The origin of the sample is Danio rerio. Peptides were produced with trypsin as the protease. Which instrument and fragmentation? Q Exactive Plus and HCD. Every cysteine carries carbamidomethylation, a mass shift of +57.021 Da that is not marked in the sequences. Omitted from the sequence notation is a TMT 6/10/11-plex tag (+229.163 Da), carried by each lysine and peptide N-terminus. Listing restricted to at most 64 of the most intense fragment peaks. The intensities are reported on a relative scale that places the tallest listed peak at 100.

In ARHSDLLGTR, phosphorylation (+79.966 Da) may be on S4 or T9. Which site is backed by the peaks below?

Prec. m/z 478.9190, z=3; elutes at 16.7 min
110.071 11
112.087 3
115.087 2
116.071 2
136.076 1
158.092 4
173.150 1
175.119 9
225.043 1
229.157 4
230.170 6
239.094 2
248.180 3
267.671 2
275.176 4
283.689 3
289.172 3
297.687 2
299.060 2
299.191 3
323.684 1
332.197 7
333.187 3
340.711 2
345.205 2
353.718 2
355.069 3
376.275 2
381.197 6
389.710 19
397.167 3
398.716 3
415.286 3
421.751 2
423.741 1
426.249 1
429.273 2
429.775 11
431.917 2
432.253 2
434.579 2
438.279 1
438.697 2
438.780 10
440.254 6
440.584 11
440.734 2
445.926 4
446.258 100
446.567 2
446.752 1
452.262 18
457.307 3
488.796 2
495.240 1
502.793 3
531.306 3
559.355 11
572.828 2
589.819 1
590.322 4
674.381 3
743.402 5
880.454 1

Looking at y3 at 333.187, y5 at 559.355 and y6 at 674.381, the match is with S4, not with T9. The modification is located at S4, i.e. ARHS(ph)DLLGTR.

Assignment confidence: almost certain
Identified fragments:
m/z 110.071: H immonium
m/z 112.087: R-NH3 immonium
m/z 158.092: y1-NH3
m/z 175.119: y1
m/z 229.157: b2^2
m/z 230.170: cleaved tag
m/z 289.172: b3-NH3^2
m/z 297.687: b3^2
m/z 332.197: b4-H3PO4^2
m/z 333.187: y3
m/z 389.710: b5-H3PO4^2
m/z 438.697: b5^2
m/z 440.734: y8-H3PO4^2
m/z 446.258: prec-H3PO4^3
m/z 457.307: b2
m/z 495.240: b6^2
m/z 502.793: b7-H3PO4^2
m/z 531.306: b8-H3PO4^2
m/z 559.355: y5
m/z 674.381: y6
m/z 743.402: y7-H3PO4
m/z 880.454: y8-H3PO4